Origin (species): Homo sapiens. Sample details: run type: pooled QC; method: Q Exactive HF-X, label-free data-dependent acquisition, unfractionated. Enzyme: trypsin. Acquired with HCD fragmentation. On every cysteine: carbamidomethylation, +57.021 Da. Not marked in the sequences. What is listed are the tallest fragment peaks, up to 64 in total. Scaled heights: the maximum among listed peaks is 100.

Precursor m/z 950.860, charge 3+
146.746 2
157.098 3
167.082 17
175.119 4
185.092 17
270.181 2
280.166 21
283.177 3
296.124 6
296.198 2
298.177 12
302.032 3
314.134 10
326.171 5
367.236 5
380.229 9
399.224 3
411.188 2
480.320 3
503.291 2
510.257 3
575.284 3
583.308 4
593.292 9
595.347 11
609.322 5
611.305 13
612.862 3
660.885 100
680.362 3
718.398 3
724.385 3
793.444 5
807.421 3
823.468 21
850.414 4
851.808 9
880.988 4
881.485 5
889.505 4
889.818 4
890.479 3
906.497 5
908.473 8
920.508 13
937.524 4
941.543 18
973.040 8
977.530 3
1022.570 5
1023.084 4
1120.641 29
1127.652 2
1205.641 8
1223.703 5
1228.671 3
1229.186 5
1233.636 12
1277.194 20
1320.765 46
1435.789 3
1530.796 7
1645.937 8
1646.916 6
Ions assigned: y_12++ = 660.885; y_12 = 1320.765; y_21++ = 1120.641; y_15++ = 823.468; b_3-H2O = 280.166; y_24++ = 1277.194; y_8 = 941.543; b_2-H2O = 167.082; b_2 = 185.092; b_6 = 611.305; b_3 = 298.177; PVVALD internal = 595.347; PSE internal = 314.134; b_6-H2O = 593.292; PPGK internal = 380.229; y_24+++ = 851.808; y_18++ = 973.040; b_12 = 1205.641; y_15 = 1645.937; b_15 = 1530.796; PSE-H2O internal = 296.124; EPV internal = 326.171; PSEPVV internal = 609.322; y_16++ isotope = 881.485; y_19++ = 1022.570; b_9 = 906.497; y_11 = 1223.703; PVVA internal = 367.236; a_6 = 583.308; y_17++ = 937.524; y_16++ = 880.988; y_1 = 175.119; a_2 = 157.098; VALD internal = 399.224; y_13++ = 718.398; y_23++ = 1228.671; b_8 = 807.421; y_13 = 1435.789; b_10 = 977.530; PSEPV internal = 510.257; PGK internal = 283.177; PVVAL internal = 480.320; PVV internal = 296.198; y_4 = 503.291; a_3 = 270.181; PSEP internal = 411.188
Likeliest peptide: PSLPSEPVVALDPIDPPGKPEVINITR
Confidence: 0.99
Share of listed intensity explained: 85%; Backbone bonds with an ion: 15 of 26; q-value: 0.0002; Neutral mass: 2849.558 Da; Order taken from the database: P1-S2, S5-E6, P7-V8, P13-I14, P17-K19, P20-I23, N24-T26